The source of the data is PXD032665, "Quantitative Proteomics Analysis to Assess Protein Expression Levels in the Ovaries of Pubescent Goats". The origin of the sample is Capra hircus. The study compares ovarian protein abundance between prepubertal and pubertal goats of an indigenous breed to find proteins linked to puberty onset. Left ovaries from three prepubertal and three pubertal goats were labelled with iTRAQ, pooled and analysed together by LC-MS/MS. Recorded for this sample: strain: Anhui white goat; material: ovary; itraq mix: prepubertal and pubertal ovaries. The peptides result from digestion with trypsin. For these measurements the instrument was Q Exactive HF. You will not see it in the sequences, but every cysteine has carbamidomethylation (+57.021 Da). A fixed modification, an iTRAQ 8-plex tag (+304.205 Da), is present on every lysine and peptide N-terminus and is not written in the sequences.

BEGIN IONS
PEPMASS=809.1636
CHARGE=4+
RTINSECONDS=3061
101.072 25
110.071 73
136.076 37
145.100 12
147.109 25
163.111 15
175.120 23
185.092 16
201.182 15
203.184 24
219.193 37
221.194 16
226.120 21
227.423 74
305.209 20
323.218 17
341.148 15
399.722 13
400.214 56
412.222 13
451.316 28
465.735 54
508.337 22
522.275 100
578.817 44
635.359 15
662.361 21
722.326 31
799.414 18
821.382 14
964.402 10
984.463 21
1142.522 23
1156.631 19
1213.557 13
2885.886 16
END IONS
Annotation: 175.12 y1 +R, 722.33 y6, 821.38 y7 +V, 984.46 y8 +Y, 1142.52 y10 +GT, 1213.56 y11 +A, 662.36 b3 +LEN[+0.9840], 799.41 b4 +H, 400.21 b4++, 465.74 b5++ +M, 522.28 b6++ +L, 1156.63 b7 +L, 578.82 b7++, 635.36 b8++ +L, 185.09 internal PS, 101.07 imm(Q), 110.07 imm(H), 136.08 imm(Y), 305.21 tag ion
What it could be:
1. LEN[+0.9840]HMLLLPSVQPQDAGTYVCTATNR - fairly confident
Modifications: deamidation on N3
Molecular formula: C132[13C]7H225N38[15N]O45S2
Monoisotopic mass: 3232.6163 Da
Precursor error: +2.8 ppm
Cleavages seen: 12 of 25
Neutral mass: 3232.625 Da